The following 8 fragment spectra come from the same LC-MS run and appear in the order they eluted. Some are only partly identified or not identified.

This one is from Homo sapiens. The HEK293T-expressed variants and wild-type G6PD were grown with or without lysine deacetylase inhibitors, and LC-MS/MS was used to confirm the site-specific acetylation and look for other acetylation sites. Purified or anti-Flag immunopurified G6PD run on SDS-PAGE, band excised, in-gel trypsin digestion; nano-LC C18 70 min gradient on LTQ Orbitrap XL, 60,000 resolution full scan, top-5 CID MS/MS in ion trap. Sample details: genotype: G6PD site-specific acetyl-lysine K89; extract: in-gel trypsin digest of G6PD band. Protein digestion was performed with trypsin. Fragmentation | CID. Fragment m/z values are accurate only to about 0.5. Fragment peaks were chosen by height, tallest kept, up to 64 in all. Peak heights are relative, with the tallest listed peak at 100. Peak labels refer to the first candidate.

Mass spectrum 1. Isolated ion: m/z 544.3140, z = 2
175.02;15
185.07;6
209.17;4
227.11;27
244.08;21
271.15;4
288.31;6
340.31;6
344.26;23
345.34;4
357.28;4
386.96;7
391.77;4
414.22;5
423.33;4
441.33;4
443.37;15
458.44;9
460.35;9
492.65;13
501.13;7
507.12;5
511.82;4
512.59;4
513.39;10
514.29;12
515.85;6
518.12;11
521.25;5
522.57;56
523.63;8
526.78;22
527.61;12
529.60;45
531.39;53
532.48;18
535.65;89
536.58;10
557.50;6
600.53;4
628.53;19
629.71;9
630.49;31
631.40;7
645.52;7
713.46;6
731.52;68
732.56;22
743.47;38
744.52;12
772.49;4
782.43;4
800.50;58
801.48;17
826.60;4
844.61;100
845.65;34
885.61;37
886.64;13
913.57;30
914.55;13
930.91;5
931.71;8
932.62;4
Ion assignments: 288.31 is y2 | 460.35 is y3 | 531.39 is y4 | 630.49 is y5 | 731.52 is y6 | 844.61 is y7 | 244.08 is b2 | 357.28 is b3 | 458.44 is b4 | 557.50 is b5 | 628.53 is b6 | 800.50 is b7 | 913.57 is b8 | 443.37 is y3-NH3 | 513.39 is y4-H2O | 514.29 is y4-NH3 | 713.46 is y6-H2O | 826.60 is y7-H2O | 227.11 is b2-NH3 | 340.31 is b3-NH3 | 441.33 is b4-NH3 | 782.43 is b7-H2O | 600.53 is a6 | 772.49 is a7 | 535.65 is prec-H2O++ | 532.48 is y4 M+1 | 629.71 is b6 M+1 | 631.40 is y5 M+1 | 732.56 is y6 M+1 | 801.48 is b7 M+1 | 845.65 is y7 M+1 | 914.55 is b8 M+1
Sequence: SRLTVAD(cam)IR (confidence 75%)
Neutral mass: 1086.613 Da

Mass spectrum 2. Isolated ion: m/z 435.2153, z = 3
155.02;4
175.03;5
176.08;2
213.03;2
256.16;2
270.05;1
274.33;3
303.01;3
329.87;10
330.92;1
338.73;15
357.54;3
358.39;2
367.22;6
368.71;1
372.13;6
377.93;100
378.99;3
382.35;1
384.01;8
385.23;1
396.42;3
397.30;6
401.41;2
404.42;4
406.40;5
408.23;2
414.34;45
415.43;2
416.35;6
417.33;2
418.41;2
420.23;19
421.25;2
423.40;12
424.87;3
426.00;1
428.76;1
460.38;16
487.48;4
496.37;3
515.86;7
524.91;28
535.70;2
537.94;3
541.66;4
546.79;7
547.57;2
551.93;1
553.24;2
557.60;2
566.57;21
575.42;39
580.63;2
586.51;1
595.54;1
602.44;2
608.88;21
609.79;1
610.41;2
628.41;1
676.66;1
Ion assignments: 175.03 is y1 | 338.73 is y5++ | 424.87 is y6++ | 460.38 is y7++ | 524.91 is y8++ | 575.42 is y9++ | 384.01 is y9+++ | 155.02 is b2 | 256.16 is b3 | 329.87 is y5-H2O++ | 566.57 is y9-H2O++ | 367.22 is b4-H2O
Sequence: GPTEAD(cam)ELMKR (confidence 65%) / GPTEADE(cam)LMKR (confidence 5%)
The peaks do not settle the modification site.
Neutral mass: 1302.624 Da

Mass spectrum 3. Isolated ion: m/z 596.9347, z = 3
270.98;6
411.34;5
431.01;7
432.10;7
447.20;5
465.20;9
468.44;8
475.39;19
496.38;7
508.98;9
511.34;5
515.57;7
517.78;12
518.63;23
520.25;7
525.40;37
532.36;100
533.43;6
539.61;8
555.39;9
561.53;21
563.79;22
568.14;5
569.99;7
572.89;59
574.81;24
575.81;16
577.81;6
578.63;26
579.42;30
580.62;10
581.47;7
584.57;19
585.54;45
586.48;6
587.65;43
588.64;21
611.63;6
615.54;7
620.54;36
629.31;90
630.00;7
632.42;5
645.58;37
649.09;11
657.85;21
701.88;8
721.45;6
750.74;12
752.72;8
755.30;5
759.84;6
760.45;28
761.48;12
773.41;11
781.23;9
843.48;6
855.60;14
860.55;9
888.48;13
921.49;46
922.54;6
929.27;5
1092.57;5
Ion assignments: 475.39 is y3 | 532.36 is y4 | 645.58 is y5 | 773.41 is y6 | 860.55 is y7 | 431.01 is y7++ | 496.38 is y8++ | 465.20 is b7++ | 508.98 is b8++ | 572.89 is b9++ | 629.31 is b10++ | 657.85 is b11++ | 750.74 is b12++ | 843.48 is y7-NH3 | 649.09 is b11-H2O++
Sequence: NIH(cam)ESC(cam)MSQIGWNR (confidence 30%) / (cam)-NIHESC(cam)MSQIGWNR (confidence 15%) / NIHE(cam)SC(cam)MSQIGWNR (confidence 15%) / NIHESC(cam)M(cam)SQIGWNR (confidence 5%)
The peaks do not settle the modification site.
Neutral mass: 1787.782 Da

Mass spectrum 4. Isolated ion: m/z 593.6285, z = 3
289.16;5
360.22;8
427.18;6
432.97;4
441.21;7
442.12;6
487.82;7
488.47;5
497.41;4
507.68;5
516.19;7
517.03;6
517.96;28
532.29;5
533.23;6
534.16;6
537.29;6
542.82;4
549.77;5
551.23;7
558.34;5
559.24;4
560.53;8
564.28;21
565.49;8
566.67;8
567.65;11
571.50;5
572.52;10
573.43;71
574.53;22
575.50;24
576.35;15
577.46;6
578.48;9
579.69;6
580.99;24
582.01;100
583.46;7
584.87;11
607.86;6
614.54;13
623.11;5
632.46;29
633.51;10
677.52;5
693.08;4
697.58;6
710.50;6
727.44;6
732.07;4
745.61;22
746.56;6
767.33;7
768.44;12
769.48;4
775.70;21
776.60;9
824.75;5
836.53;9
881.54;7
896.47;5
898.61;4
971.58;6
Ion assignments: 289.16 is y2 | 360.22 is y3 | 488.47 is y4 | 575.50 is y5 | 632.46 is y6 | 745.61 is y7 | 898.61 is y8 | 583.46 is b5 | 697.58 is b6 | 768.44 is b7 | 881.54 is b8 | 517.96 is b9++ | 710.50 is b13++ | 614.54 is y6-H2O | 633.51 is y6 M+1 | 746.56 is y7 M+1 | 769.48 is b7 M+1
Sequence: LNSHMNALH(ox)LGSQANR (confidence 55%) / LNSHM(ox)NALHLGSQANR (confidence 35%)
The peaks do not settle the modification site.
Neutral mass: 1777.864 Da

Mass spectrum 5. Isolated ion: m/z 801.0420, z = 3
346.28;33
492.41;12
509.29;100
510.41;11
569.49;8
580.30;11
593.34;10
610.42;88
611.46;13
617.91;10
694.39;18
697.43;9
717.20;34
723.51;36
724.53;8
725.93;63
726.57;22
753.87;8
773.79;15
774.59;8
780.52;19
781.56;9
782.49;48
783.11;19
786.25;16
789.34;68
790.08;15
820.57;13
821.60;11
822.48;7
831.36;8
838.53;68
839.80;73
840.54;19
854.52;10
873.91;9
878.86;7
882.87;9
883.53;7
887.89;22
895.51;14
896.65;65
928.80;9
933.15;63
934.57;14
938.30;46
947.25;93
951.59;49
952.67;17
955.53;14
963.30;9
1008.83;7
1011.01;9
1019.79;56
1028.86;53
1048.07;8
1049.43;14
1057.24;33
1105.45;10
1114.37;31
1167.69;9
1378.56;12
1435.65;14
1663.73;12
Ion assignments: 346.28 is y3 | 509.29 is y4 | 610.42 is y5 | 723.51 is y6 | 838.53 is y7 | 951.59 is y8 | 1167.69 is y10 | 822.48 is b7 | 617.91 is b10++ | 725.93 is b12++ | 782.49 is b13++ | 839.80 is b14++ | 896.65 is b15++ | 947.25 is b16++ | 1028.86 is b17++ | 1057.24 is b18++ | 1114.37 is b19++ | 492.41 is y4-NH3 | 593.34 is y5-NH3 | 820.57 is y7-H2O | 934.57 is y8-NH3 | 1019.79 is b17-H2O++ | 1048.07 is b18-H2O++ | 510.41 is y4 M+1 | 611.46 is y5 M+1 | 724.53 is y6 M+1 | 952.67 is y8 M+1
Sequence: KPGMFFNPE(cam)ESELDLTYGNR (confidence 35%) / KPGMFFNPEE(cam)SELDLTYGNR (confidence 20%) / KPGMFFNPEESE(cam)LDLTYGNR (confidence 10%)
The peaks do not settle the modification site.
Neutral mass: 2400.104 Da

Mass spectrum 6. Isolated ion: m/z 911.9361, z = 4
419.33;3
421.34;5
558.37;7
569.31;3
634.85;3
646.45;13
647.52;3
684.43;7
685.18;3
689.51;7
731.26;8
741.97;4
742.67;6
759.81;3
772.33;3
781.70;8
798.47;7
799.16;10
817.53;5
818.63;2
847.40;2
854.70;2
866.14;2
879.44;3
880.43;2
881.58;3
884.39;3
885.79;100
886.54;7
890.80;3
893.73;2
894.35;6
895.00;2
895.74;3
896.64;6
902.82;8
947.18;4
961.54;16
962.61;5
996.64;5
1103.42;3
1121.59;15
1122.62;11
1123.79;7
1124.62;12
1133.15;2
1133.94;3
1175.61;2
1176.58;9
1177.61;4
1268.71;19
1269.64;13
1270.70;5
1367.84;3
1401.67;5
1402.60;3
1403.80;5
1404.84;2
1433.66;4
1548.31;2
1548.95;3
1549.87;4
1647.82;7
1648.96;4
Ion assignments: 646.45 is y5 | 1433.66 is y13 | 947.18 is y17++ | 996.64 is y18++ | 1133.15 is y20++ | 1549.87 is b27++ | 902.82 is y16-H2O++ or y16-NH3++ | 647.52 is y5 M+1
Sequence: DVMQNH(cam)LLQMLC(cam)LVAMEKPASTNSDDVRDEK (confidence 10%) / DVMQNHLLQM(cam)LC(cam)LVAMEKPASTNSDDVRDEK (confidence 10%) / DVM(cam)QNHLLQMLC(cam)LVAMEKPASTNSDDVRDEK (confidence 5%) / D(cam)VMQNHLLQMLC(cam)LVAMEKPASTNSDDVRDEK (confidence 5%)
The peaks do not settle the modification site.
Neutral mass: 3643.715 Da

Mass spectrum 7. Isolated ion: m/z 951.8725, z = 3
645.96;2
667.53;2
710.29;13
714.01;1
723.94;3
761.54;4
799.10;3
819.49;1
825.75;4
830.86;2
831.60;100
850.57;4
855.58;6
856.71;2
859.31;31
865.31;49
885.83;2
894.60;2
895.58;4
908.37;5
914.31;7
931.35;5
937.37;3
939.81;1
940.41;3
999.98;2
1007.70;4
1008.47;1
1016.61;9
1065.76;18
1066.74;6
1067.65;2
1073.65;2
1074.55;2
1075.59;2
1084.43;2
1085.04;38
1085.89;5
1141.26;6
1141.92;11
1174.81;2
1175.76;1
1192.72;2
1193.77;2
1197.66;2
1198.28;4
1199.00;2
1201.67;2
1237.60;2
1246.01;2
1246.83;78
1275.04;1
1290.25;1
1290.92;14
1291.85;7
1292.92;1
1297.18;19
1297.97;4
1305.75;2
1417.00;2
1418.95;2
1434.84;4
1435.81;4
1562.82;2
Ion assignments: 855.58 is y7 | 1065.76 is y9 | 1290.92 is y11 | 645.96 is y11++ | 710.29 is y12++ | 895.58 is y15++ | 1085.04 is y18++ | 1141.26 is y19++ | 799.10 is y20+++ | 1297.18 is y22++ | 865.31 is y22+++ | 1192.72 is b10 | 1434.84 is b12 | 667.53 is b6-H2O | 856.71 is y7 M+1 | 1066.74 is y9 M+1 | 1291.85 is y11 M+1 | 1435.81 is b12 M+1
Sequence: IFTPLLHQIELEKPKPIPYIYGSR as its M+1 isotope (confidence 75%) / IFTPLLHQ(deam)IELEKPKPIPYIYGSR (confidence 5%)
The 1 Da shift has two readings: isotope or deamidation.
Neutral mass: 2852.596 Da (M+1 peak)

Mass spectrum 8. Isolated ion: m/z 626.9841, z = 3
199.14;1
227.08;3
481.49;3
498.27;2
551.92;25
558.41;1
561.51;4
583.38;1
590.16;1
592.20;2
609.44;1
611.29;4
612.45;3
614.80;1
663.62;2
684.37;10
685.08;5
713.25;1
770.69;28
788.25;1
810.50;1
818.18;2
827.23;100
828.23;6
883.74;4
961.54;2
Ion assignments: 961.54 is y8 | 481.49 is y8++ | 561.51 is y9++ | 684.37 is y11++ | 770.69 is y12++ | 827.23 is y13++ | 551.92 is y13+++ | 883.74 is y14++ | 227.08 is b2 | 611.29 is b5
Sequence: LILD(cam)VFC(cam)GSQMHFVR (confidence 65%) / LILDVFC(cam)GSQM(cam)HFVR (confidence 5%)
The peaks do not settle the modification site.
Neutral mass: 1877.930 Da